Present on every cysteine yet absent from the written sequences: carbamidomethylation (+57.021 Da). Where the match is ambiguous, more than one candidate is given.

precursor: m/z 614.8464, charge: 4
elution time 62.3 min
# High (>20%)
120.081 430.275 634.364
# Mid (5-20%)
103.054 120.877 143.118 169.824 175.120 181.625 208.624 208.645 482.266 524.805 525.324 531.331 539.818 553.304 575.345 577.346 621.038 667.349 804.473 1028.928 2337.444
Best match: RDPLANKVALVTASTDGIGFAIAR
Match confidence: 90%
Next best: none
Mods: none
Elemental formula: C108H182N32O33
Mass error: +0.7 ppm
Explained intensity: 69%
Cleavages seen: 9 of 23
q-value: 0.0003
From protein: Dehydrogenase/reductase SDR family member 4 (DHRS4, Q9BTZ2)
Position in protein: 27-50
Precursor neutral mass: 2455.356 Da
Stretches of unproven order: R1-L4, K7-L10, V11-D16, G17-I18, A21-A23
Peak identities: 175.120 is y1+, 430.275 is y4+, 577.346 is y5+, 634.364 is y6+, 804.473 is y8+, 482.266 is b4+, 553.304 is b5+, 667.349 is b6+, 539.818 is b10++, 120.081 is imm(F)

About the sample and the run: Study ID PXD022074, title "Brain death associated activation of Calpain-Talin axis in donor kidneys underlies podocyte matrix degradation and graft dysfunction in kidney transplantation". Source organism: Homo sapiens. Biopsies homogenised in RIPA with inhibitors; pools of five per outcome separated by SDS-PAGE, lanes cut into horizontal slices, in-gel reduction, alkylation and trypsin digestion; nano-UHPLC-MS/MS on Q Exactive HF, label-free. The sample: run type: fraction series; material: kidney cortex biopsy, pooled; fraction: gel slice 18. The proteins had been digested by trypsin. The mass spectrometer used for acquisition was Q Exactive HF.